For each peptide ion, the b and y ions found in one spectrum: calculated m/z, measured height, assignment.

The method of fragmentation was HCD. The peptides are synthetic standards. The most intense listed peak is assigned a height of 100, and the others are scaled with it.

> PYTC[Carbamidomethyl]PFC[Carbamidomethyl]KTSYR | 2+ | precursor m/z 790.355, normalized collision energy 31
peak 175.119 / 10 "y1"
peak 261.123 / 37 "b2"
peak 338.182 / 3 "y2"
peak 362.171 / 24 "b3"
peak 407.697 / 1 "y6²⁺"
peak 425.214 / 4 "y3"
peak 481.232 / 2 "y7²⁺"
peak 522.202 / 11 "b4"
peak 526.262 / 10 "y4"
peak 529.758 / 19 "y8²⁺"
peak 609.773 / 17 "y9²⁺"
peak 619.254 / 1 "b5"
peak 654.357 / 7 "y5"
peak 660.297 / 23 "y10²⁺"
peak 741.829 / 18 "y11²⁺"
peak 766.323 / 1 "b6"
peak 814.388 / 13 "y6"
peak 961.456 / 11 "y7"
peak 1054.448 / 1 "b8"
peak 1058.509 / 100 "y8"
peak 1218.539 / 23 "y9"
peak 1319.587 / 32 "y10"
peak 1482.650 / 6 "y11"

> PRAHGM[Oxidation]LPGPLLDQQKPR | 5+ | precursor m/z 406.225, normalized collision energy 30
peak 175.119 / 5 "y1"
peak 222.776 / 2 "b6³⁺"
peak 254.161 / 1 "b2"
peak 260.143 / 7 "b5²⁺"
peak 272.172 / 19 "y2"
peak 328.696 / 6 "y5²⁺"
peak 333.661 / 43 "b6²⁺"
peak 365.549 / 18 "y9³⁺"
peak 386.209 / 24 "y6²⁺"
peak 390.203 / 60 "b7²⁺"
peak 400.267 / 8 "y3"
peak 438.729 / 6 "b8²⁺"
peak 442.751 / 50 "y7²⁺"
peak 462.257 / 3 "b4"
peak 467.240 / 100 "b9²⁺"
peak 499.293 / 31 "y8²⁺"
peak 515.766 / 2 "b10²⁺"
peak 519.279 / 2 "b5"
peak 528.325 / 9 "y4"
peak 547.819 / 14 "y9²⁺"
peak 572.308 / 3 "b11²⁺"
peak 576.330 / 5 "y10²⁺"
peak 624.857 / 1 "y11²⁺"
peak 656.384 / 10 "y5"
peak 666.314 / 7 "b6"
peak 771.411 / 17 "y6"
peak 779.398 / 8 "b7"
peak 884.495 / 7 "y7"
peak 997.579 / 2 "y8"

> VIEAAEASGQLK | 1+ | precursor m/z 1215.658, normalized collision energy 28
peak 147.113 / 3 "y1"
peak 213.160 / 6 "b2"
peak 260.197 / 8 "y2"
peak 342.202 / 10 "b3"
peak 388.255 / 18 "y3"
peak 413.239 / 19 "b4"
peak 445.277 / 74 "y4"
peak 484.277 / 27 "b5"
peak 532.309 / 100 "y5"
peak 603.346 / 96 "y6"
peak 613.319 / 48 "b6"
peak 684.356 / 51 "b7"
peak 732.389 / 51 "y7"
peak 771.388 / 25 "b8"
peak 803.426 / 36 "y8"
peak 828.410 / 13 "b9"
peak 874.463 / 43 "y9"
peak 956.468 / 41 "b10"
peak 1003.505 / 31 "y10"
peak 1069.552 / 38 "b11"
peak 1116.589 / 5 "y11"

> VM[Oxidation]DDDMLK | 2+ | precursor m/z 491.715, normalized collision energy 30
peak 147.113 / 36 "y1"
peak 247.111 / 20 "b2"
peak 260.197 / 20 "y2"
peak 362.138 / 1 "b3"
peak 391.237 / 17 "y3"
peak 442.180 / 19 "y7²⁺"
peak 506.264 / 17 "y4"
peak 592.192 / 7 "b5"
peak 621.291 / 20 "y5"
peak 723.232 / 3 "b6"
peak 736.318 / 100 "y6"
peak 883.354 / 84 "y7"

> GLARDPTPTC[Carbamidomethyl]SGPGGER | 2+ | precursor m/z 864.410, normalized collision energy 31
peak 171.113 / 9 "b2"
peak 175.119 / 26 "y1"
peak 398.251 / 19 "b4"
peak 509.225 / 6 "y10²⁺"
peak 513.278 / 86 "b5"
peak 515.257 / 6 "y5"
peak 572.279 / 8 "y6"
peak 711.378 / 11 "b7"
peak 779.357 / 6 "y15²⁺"
peak 1017.442 / 22 "y10"
peak 1069.510 / 6 "b10"
peak 1118.490 / 6 "y11"
peak 1156.542 / 6 "b11"
peak 1213.563 / 9 "b12"
peak 1215.542 / 100 "y12"
peak 1330.569 / 14 "y13"
peak 1553.701 / 9 "b16"

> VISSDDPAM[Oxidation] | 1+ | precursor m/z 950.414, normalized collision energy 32
peak 166.053 / 20 "y1"
peak 213.160 / 7 "b2"
peak 237.090 / 16 "y2"
peak 300.192 / 3 "b3"
peak 334.143 / 100 "y3"
peak 449.170 / 11 "y4"
peak 502.251 / 2 "b5"
peak 617.278 / 3 "b6"
peak 738.261 / 3 "y7"

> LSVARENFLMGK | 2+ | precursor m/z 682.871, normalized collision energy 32
peak 147.113 / 34 "y1"
peak 201.123 / 10 "b2"
peak 204.134 / 100 "y2"
peak 300.192 / 1 "b3"
peak 335.175 / 67 "y3"
peak 371.229 / 1 "b4"
peak 385.711 / 4 "b7²⁺"
peak 448.259 / 12 "y4"
peak 459.246 / 11 "b8²⁺"
peak 497.761 / 1 "y8²⁺"
peak 515.788 / 3 "b9²⁺"
peak 527.330 / 5 "b5"
peak 533.279 / 2 "y9²⁺"
peak 582.813 / 9 "y10²⁺"
peak 595.327 / 5 "y5"
peak 626.329 / 20 "y11²⁺"
peak 656.373 / 4 "b6"
peak 709.370 / 3 "y6"
peak 770.416 / 20 "b7"
peak 838.413 / 3 "y7"
peak 917.484 / 52 "b8"
peak 994.514 / 3 "y8"
peak 1030.568 / 60 "b9"
peak 1065.551 / 6 "y9"
peak 1161.609 / 46 "b10"
peak 1164.619 / 4 "y10"
peak 1218.630 / 16 "b11"
peak 1251.651 / 5 "y11"

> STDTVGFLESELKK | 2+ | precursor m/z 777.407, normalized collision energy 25
peak 147.113 / 26 "y1"
peak 304.114 / 11 "b3"
peak 405.162 / 19 "b4"
peak 504.230 / 11 "b5"
peak 575.329 / 11 "y10²⁺"
peak 604.366 / 10 "y5"
peak 625.853 / 15 "y11²⁺"
peak 683.367 / 17 "y12²⁺"
peak 733.409 / 26 "y6"
peak 846.493 / 22 "y7"
peak 993.562 / 19 "y8"
peak 1050.583 / 100 "y9"
peak 1149.651 / 20 "y10"
peak 1365.726 / 15 "y12"

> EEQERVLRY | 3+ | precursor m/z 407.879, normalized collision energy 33
peak 182.081 / 100 "y1"
peak 338.182 / 12 "y2"
peak 353.722 / 35 "y5²⁺"
peak 418.243 / 56 "y6²⁺"
peak 451.266 / 38 "y3"
peak 482.272 / 73 "y7²⁺"
peak 520.778 / 8 "b8²⁺"
peak 546.793 / 27 "y8²⁺"
peak 550.335 / 21 "y4"